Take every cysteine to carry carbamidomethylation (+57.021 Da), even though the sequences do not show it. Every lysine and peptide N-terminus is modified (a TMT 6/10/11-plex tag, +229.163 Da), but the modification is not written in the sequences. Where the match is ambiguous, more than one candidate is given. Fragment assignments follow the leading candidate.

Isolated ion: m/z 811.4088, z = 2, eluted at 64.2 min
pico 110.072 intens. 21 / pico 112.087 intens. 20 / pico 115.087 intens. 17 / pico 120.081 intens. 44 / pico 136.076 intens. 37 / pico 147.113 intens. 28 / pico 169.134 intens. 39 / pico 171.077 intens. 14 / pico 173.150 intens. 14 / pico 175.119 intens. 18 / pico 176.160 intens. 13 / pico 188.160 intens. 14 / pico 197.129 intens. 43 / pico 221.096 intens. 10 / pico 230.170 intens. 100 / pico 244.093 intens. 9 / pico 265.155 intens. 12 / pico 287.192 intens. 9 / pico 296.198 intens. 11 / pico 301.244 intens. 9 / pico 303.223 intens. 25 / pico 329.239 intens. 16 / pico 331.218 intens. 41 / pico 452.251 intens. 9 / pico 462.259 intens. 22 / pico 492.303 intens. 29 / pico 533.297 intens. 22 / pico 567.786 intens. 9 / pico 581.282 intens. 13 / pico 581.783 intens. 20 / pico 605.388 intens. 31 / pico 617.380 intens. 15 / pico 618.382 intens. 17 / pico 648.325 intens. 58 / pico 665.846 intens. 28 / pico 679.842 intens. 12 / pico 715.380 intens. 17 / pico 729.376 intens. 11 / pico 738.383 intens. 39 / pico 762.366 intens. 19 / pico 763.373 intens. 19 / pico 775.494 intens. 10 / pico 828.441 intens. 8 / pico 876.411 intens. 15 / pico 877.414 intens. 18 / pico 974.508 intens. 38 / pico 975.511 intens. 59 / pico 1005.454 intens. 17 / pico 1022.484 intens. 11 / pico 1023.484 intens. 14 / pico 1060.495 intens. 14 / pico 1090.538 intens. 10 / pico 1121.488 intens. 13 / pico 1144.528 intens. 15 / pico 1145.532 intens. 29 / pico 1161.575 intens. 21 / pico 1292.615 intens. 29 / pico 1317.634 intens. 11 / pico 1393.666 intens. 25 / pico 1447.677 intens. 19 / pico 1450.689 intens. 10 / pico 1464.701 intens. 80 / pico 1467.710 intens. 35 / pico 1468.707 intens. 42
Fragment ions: 265.155 (y(2)), 617.380 (y(5)), 974.508 (y(8)), 331.218 (b(1)), 462.259 (b(2)), 533.297 (b(3)), 648.325 (b(4)), 762.366 (b(5)), 876.411 (b(6)), 1005.454 (b(7)), 581.282 (b(8)^2), 1144.528 (b(8)-17), 303.223 (a(1)), 296.198 (PVV internal), 112.087 (R-17 immonium), 120.081 (F immonium), 230.170 (cleaved tag)
Match: TMADNNERPVVF
Match confidence: 0.90
Modified residues: only the fixed ones | Elemental formula: C67[13C]4H113N18[15N]O22S | Theoretical neutral mass: 1620.8133 Da | Precursor mass error: -6.3 ppm | Intensity explained: 32% | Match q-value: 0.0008 | Species: Drosophila melanogaster | Observed mass: 1620.803 Da

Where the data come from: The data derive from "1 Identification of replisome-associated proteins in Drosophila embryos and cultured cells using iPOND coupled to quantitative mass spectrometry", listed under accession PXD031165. The sample derives from Drosophila melanogaster. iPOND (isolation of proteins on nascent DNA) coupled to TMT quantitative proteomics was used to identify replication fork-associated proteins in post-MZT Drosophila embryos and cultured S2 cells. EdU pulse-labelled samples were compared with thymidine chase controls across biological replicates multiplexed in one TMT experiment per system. The proteins had been digested by trypsin. Fragment ions were generated by HCD.